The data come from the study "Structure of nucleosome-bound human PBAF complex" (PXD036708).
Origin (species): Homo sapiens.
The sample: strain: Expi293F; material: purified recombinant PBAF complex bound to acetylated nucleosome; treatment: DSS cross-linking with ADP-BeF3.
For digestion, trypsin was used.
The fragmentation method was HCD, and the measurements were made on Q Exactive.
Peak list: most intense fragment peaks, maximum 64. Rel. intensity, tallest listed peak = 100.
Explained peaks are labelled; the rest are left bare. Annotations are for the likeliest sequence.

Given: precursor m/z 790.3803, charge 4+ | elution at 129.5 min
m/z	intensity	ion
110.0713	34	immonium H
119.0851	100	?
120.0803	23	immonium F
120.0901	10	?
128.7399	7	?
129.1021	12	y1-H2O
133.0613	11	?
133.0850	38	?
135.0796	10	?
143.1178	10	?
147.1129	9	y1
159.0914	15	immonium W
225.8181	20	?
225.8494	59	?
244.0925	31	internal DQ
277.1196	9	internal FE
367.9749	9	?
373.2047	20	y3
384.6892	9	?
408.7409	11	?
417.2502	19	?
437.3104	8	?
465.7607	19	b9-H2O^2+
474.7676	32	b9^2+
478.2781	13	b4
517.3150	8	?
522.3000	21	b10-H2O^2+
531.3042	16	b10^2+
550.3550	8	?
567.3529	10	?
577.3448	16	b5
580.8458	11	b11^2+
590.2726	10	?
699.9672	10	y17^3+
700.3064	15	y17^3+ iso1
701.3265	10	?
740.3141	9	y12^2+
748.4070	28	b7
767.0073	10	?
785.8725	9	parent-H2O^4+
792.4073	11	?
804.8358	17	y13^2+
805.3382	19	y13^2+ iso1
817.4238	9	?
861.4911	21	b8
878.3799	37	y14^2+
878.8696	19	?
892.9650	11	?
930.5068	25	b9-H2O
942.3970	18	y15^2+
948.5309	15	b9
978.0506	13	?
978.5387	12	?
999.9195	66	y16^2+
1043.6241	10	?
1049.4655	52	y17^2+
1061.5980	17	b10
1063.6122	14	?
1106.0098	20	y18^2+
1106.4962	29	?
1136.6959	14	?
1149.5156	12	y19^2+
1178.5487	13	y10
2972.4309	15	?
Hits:
1. LNIHVGNISLVDQFEWDMSEKENSPEK 99%
Mods: none
Mass error: -3.3 ppm
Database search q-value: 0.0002
Order not fixed by the main ion series: L1-H4, G6-N7, W16-D17, M18-S24, P25-E26